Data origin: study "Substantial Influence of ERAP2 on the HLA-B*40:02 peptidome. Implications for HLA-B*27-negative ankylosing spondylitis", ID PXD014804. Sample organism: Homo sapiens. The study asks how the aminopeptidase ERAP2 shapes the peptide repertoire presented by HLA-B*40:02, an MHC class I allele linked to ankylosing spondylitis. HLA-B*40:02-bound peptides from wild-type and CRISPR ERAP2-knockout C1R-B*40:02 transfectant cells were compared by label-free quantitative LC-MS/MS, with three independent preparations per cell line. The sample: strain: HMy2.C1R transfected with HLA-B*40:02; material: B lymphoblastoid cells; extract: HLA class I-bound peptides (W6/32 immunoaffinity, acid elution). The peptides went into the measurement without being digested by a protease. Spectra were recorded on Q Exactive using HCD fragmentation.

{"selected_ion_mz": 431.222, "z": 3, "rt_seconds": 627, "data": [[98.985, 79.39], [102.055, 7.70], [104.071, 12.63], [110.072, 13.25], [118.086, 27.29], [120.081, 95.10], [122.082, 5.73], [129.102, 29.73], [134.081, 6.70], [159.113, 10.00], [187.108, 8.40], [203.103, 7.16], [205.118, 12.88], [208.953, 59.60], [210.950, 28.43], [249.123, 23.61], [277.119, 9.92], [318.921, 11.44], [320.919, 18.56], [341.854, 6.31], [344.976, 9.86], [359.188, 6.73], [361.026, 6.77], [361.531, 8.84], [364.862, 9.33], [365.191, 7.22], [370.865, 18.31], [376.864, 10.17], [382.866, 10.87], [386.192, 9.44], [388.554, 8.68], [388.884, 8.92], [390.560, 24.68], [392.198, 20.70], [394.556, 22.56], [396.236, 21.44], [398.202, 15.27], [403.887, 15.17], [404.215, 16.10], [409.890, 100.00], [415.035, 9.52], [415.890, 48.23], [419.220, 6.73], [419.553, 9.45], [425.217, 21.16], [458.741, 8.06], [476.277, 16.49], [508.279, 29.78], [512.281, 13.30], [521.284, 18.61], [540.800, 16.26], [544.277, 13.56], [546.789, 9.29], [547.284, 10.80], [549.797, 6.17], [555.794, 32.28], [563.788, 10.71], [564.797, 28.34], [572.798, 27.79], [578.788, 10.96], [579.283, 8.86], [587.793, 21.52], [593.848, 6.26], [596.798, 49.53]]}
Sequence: FEKRHKNM[Oxidation]SV
Reliability: 90%
Chemical formula: C55H90N18O16S
Calculated mass: 1290.6503 Da
Explained intensity: 38%
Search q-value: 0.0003
Source protein: Small ribosomal subunit protein uS17 (RPS11, P62280)
Protein positions: 102-111
Taxon: Homo sapiens
Precursor neutral mass: 1290.644 Da
Residues whose order the peaks leave open: K3-M8
Peak identities:
118.086  y(1)
205.118  y(2)
508.279  y(8)++
572.798  y(9)++
277.119  b(2)
544.277  b(8)++
587.793  b(9)++
187.108  y(2)-H2O
476.277  y(8)-CH4SO++
540.800  y(9)-CH4SO++
563.788  y(9)-H2O++
578.788  b(9)-H2O++
579.283  b(9)-NH3++
249.123  a(2)
409.890  parent-CH4SO+++
425.217  parent-H2O+++
102.055  immonium E
110.072  immonium H
120.081  immonium F